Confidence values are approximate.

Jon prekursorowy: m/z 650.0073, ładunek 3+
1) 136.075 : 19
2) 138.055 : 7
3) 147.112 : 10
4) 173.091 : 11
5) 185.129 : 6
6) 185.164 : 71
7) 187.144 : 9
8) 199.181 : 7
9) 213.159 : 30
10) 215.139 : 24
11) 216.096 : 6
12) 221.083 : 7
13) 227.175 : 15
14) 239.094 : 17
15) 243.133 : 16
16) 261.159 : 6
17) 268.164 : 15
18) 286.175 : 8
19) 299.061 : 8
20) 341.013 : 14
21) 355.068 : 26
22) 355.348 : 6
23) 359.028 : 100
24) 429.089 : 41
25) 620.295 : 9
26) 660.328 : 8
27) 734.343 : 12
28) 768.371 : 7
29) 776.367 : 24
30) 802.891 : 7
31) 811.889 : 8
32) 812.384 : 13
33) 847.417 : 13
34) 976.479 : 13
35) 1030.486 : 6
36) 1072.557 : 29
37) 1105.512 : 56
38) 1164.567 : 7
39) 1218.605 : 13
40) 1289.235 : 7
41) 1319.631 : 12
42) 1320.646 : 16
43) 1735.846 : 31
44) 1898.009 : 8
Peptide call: LVIATMTIEEINSDRDK
P(correct): 0.99
Alternative assignments: nothing close
Chemical formula: C82H142N22O30S
Monoisotopic mass: 1946.9983 Da
Explained intensity: 56%
Bonds covered: 11 of 16
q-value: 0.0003
Order not fixed by the main ion series: L1-V2, T5-M6, S13-D16
Matched peaks: 147.112 (y1+), 173.091 (internal AT), 185.129 (internal IA), 185.164 (a2+), 187.144 (internal TI-CO), 213.159 (b2+), 215.139 (internal TI), 243.133 (internal IE), 268.164 (internal IAT-H2O), 286.175 (internal IAT), 620.295 (y5+), 660.328 (y11++), 734.343 (y6+), 776.367 (y13++), 802.891 (y14-H2O++), 811.889 (y14++), 812.384 (y14++ iso1), 847.417 (y7+), 976.479 (y8+), 1105.512 (y9+), 1218.605 (y10+), 1319.631 (y11+), 1320.646 (y11+ iso1), 1735.846 (y15+)

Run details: Species of origin: Flavobacterium johnsoniae. Recorded for this sample: strain: CJ1827 (streptomycin-resistant derivative of ATCC 17061); material: cell lysate; medium: Casitone Yeast Extract (CYE); extract: anti-GFP co-immunoprecipitation after DSSO cross-linking. Proteolysis: trypsin. Mass spectrometer used: Q Exactive Plus. Where isotope peaks gave a fragment's charge, it was converted to its singly charged m/z.